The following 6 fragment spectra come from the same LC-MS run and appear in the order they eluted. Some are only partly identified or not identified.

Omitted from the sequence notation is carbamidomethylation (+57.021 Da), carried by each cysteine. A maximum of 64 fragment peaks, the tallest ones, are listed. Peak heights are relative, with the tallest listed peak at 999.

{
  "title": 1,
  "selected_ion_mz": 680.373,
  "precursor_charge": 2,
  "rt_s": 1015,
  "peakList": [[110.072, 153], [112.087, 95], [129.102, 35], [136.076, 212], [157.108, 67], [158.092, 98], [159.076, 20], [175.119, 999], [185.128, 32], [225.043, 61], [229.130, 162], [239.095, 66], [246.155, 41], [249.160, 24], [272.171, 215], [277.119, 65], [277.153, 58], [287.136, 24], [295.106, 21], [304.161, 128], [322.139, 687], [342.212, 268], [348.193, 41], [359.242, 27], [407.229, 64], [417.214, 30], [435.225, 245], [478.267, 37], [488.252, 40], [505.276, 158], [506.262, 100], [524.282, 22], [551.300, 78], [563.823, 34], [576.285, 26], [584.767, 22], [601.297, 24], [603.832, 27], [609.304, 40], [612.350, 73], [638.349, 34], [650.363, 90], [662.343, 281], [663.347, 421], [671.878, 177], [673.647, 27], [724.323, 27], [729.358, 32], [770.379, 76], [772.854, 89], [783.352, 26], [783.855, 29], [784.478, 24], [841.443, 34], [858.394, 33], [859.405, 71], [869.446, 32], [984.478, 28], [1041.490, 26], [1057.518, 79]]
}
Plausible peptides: no peptide assigned

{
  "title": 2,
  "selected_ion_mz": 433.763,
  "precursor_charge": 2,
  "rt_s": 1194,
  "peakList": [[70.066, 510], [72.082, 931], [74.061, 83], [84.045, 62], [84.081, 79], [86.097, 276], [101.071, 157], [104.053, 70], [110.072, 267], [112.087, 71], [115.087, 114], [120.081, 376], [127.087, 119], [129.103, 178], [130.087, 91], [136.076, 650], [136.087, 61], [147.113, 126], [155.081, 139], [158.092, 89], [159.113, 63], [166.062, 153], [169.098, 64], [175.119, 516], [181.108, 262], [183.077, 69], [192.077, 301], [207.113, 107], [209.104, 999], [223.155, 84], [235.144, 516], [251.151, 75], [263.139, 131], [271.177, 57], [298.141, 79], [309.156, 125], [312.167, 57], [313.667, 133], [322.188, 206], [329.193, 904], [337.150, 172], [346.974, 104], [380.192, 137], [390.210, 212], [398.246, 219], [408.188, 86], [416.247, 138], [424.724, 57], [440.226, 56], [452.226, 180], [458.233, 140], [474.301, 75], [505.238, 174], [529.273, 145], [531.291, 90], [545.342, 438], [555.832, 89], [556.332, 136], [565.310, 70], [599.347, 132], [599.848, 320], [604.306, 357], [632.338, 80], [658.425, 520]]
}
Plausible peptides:
#1 AHLASVIR (high)
Modifications: none
Peak labels: 175.119 [y1], 474.301 [y4], 545.342 [y5], 658.425 [y6], 398.246 [y7(2+)], 209.104 [b2], 322.188 [b3], 158.092 [y1-17], 271.177 [y2-17], 181.108 [a2], 72.082 [imm(V)], 86.097 [imm(L/I)], 110.072 [imm(H)], 112.087 [imm(R-17)]

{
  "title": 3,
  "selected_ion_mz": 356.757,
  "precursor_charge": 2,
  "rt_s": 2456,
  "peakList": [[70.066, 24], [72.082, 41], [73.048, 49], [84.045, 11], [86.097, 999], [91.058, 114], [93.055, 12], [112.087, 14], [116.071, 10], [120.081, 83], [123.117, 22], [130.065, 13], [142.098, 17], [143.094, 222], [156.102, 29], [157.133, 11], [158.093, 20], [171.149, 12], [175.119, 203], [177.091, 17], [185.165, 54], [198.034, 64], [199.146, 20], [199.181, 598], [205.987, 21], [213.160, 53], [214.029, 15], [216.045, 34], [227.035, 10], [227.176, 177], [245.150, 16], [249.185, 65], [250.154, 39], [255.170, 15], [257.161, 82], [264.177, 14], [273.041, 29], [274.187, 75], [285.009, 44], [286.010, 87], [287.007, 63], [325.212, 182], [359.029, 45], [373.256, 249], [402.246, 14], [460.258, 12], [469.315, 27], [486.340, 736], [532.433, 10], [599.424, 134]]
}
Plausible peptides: none found

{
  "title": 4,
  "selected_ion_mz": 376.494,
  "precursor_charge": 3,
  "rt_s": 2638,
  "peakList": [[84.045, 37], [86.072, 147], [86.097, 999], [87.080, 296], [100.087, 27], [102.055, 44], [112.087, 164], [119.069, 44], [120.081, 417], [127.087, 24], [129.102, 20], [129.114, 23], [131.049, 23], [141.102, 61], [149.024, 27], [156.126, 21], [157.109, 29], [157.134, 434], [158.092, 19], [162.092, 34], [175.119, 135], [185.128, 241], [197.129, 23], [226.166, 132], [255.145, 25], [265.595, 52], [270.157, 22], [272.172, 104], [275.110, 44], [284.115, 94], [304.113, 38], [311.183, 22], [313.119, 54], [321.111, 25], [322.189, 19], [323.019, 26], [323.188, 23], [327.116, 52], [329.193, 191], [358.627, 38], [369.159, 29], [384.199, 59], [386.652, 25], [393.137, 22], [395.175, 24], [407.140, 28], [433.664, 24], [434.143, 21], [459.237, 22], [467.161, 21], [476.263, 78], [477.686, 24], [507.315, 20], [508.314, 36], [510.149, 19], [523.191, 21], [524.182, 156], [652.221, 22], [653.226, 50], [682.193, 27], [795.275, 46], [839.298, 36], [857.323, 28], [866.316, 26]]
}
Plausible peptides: no reliable match

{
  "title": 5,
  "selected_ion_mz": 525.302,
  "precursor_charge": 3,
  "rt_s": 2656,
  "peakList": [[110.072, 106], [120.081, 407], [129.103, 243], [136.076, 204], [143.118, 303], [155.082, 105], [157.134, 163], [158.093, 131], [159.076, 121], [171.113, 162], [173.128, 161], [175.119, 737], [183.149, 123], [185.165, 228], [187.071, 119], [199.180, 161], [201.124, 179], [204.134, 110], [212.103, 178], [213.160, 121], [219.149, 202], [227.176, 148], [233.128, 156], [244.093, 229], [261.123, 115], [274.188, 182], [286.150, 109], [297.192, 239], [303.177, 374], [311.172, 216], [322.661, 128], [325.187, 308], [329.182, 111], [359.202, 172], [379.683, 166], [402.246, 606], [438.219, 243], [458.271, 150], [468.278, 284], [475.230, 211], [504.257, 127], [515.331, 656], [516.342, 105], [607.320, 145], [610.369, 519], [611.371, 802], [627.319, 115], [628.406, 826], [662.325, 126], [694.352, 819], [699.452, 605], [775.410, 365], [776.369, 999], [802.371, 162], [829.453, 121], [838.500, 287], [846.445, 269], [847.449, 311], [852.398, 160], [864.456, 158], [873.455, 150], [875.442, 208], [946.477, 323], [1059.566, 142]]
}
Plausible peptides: none found

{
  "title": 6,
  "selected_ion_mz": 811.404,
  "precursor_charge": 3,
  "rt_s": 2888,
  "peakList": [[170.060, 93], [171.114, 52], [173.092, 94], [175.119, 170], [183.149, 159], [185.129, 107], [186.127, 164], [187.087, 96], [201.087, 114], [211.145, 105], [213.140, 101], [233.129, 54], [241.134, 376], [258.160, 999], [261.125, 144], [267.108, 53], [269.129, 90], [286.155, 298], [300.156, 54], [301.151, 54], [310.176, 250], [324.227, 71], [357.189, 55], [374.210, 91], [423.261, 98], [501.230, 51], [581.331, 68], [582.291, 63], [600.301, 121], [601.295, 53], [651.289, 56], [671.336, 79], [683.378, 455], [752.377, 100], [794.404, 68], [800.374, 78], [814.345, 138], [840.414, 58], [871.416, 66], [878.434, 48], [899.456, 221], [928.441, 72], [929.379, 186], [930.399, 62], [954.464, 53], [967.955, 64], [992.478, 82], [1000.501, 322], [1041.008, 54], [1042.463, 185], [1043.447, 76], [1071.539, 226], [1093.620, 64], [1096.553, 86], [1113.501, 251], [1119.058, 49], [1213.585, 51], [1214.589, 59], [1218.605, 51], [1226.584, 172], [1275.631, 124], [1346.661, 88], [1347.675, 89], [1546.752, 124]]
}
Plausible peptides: unidentified

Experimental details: Species of origin: Frankia alni ACN14a. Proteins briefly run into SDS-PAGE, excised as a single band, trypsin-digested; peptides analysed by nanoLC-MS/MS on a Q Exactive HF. Recorded for this sample: strain: ACN14a. Enzyme used for proteolysis: trypsin.